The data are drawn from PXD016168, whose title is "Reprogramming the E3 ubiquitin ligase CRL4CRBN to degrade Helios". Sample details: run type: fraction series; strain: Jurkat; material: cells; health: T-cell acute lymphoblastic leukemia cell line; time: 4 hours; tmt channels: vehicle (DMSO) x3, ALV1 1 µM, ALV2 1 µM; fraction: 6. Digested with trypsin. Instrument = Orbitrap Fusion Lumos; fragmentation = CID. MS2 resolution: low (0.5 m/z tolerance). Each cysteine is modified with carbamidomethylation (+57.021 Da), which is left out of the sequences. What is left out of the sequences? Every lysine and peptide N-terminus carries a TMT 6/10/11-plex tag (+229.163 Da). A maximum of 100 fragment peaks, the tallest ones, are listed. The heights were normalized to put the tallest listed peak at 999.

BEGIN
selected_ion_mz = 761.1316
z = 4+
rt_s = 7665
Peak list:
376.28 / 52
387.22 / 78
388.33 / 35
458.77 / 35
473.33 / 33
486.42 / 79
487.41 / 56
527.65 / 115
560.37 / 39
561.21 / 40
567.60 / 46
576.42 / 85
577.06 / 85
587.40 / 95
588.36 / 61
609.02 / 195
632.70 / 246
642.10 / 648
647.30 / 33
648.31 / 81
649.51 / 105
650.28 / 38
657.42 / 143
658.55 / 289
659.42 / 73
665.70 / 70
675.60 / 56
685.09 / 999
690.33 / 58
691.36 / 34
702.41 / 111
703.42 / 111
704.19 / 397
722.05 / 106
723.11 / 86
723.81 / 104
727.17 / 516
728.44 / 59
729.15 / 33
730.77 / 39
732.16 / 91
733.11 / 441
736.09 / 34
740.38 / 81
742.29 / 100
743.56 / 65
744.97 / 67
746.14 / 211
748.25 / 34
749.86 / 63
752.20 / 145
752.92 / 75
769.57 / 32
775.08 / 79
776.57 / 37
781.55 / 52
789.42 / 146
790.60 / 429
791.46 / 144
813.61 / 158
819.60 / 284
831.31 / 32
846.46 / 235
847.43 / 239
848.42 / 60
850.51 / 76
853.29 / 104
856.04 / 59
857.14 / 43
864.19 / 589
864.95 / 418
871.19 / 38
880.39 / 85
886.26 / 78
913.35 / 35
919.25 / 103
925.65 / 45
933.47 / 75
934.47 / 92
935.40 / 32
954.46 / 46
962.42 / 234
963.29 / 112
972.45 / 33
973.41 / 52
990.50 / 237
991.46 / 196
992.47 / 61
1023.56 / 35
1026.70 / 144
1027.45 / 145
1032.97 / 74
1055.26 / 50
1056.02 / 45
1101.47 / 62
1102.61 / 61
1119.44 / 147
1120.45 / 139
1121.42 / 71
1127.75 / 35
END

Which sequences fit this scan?
SIMEECGGVHIHFPVEGSGSDTVVIR (0.99)

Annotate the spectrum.
  685.09 b16^3+
  864.19 b13^2+
  733.11 b18^3+
  790.60 b12^2+
  658.55 y13^2+
  990.50 y10
  846.46 y8
  962.42 b15^2+ or b6-17
  1119.44 y11
  789.42 y7
  1026.70 b16^2+
  702.41 y6
  722.05 b11^2+
  649.51 y13-18^2+
  587.40 y5
  732.16 y14^2+
  387.22 y3
  933.47 y9
  690.33 b4
  561.21 b3
  691.36 b4 M+1
  972.45 y10-18

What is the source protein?
Vigilin (HDLBP, Q00341), residues 678 to 703.

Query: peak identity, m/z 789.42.
The m/z 789.42 peak is y7, meaning the last 7 residues (SDTVVIR), charge 1+.